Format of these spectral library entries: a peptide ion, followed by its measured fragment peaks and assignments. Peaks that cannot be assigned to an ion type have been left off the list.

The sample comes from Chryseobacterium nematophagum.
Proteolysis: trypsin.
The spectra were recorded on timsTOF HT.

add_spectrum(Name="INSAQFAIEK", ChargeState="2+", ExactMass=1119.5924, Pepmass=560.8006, mz=[893.472, 735.397, 607.340, 806.443, 1007.521, 989.506, 990.489, 718.376, 551.789, 389.241, 276.158, 460.279], intensity=[100.00, 50.97, 46.43, 42.58, 42.25, 29.37, 29.20, 22.71, 18.86, 17.48, 14.60, 14.54], assignment=["y8", "y6", "y5", "y7", "y9", "y9-H2O", "y9-NH3", "y6-NH3", "precursor-H2O(2+)", "y3", "y2", "y4"])
Match confidence: 99%

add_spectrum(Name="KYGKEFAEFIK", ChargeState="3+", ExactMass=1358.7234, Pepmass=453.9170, mz=[754.409, 606.324, 518.300, 588.312, 1068.580, 607.344, 477.282, 953.468, 495.220, 478.232, 936.456], intensity=[100.00, 67.53, 57.28, 51.42, 38.57, 37.04, 36.38, 29.20, 21.79, 21.13, 18.52], assignment=["y6", "b5", "y4-H2O", "b5-H2O", "y9", "y5", "b4", "b8", "internal-FAEF", "internal-YGKE", "b8-NH3"])
Match confidence: 98%

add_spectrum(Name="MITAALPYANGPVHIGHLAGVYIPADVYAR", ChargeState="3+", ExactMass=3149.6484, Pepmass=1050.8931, mz=[3150.660, 1276.171, 488.254, 1275.667, 2663.412, 601.338, 2906.537, 2550.326, 2734.448, 573.346, 2219.184, 2805.476, 2105.132, 791.406, 583.325, 470.248, 2533.299, 1928.018, 2084.096, 2453.283, 346.180, 2048.113, 2290.206, 460.257, 399.205, 932.500, 508.282, 872.455, 1403.237], intensity=[100.00, 31.45, 17.31, 17.26, 15.49, 14.07, 12.64, 7.10, 6.09, 5.61, 5.52, 4.73, 4.29, 3.67, 3.42, 3.06, 2.94, 2.77, 2.51, 2.43, 2.38, 2.05, 1.97, 1.78, 1.77, 1.77, 1.76, 1.68, 1.68], assignment=["precursor", "y24(2+) M+1", "b5", "y24(2+)", "y25", "b6", "y28", "y24", "y26", "a6", "y21", "y27", "y20", "y7", "b6-H2O", "b5-H2O", "y24-NH3", "b19", "b21", "y23", "b3", "y19", "y22", "a5", "b4-H2O", "b9", "y4", "b17(2+)", "y27(2+)"])
Match confidence: 99%

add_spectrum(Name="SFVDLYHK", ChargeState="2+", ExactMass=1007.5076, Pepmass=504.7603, mz=[774.416, 675.347, 447.238, 560.315, 284.172, 921.485, 207.113, 657.340, 529.243, 266.161, 756.402, 235.108, 544.273, 495.760, 414.217], intensity=[100.00, 51.56, 13.71, 12.12, 11.89, 11.55, 6.97, 5.23, 4.29, 3.63, 3.36, 2.94, 1.96, 1.60, 1.53], assignment=["y6", "y5", "y3", "y4", "y2", "y7", "a2", "y5-H2O", "internal-DLYH", "y2-H2O", "y6-H2O", "b2", "b5-H2O", "precursor-H2O(2+)", "internal-LYH"])
Match confidence: 99%